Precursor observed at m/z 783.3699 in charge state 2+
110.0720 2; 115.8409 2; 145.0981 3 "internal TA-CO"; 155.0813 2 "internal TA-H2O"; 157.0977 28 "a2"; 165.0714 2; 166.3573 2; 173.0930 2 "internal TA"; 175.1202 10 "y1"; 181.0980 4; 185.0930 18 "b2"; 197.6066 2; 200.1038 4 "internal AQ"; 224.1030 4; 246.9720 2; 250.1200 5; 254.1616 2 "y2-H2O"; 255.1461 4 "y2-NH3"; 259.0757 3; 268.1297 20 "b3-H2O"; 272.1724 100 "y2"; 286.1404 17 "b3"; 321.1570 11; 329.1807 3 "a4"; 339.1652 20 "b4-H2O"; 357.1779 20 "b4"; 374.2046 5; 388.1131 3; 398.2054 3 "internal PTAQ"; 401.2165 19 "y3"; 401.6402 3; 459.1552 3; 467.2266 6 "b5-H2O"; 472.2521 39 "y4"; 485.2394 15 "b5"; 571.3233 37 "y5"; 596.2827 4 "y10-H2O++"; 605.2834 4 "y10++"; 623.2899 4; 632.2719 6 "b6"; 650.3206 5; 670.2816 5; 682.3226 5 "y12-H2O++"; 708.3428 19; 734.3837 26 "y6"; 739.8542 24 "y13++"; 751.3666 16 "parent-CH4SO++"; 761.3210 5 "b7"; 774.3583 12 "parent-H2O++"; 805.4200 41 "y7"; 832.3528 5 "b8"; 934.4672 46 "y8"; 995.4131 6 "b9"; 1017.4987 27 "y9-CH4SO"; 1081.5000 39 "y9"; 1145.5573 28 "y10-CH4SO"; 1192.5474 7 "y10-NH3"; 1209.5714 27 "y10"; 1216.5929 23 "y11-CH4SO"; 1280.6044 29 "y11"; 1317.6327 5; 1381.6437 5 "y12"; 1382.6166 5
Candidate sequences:
1. SPTAQM(ox)EAYVAEPR 99%
Precursor mass error: +3.9 ppm
Backbone bonds with an ion: 13 of 13
Organism: Homo sapiens
Order not shown by the fragments: none

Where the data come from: The sample under study is from Homo sapiens. Method used for fragmentation: HCD.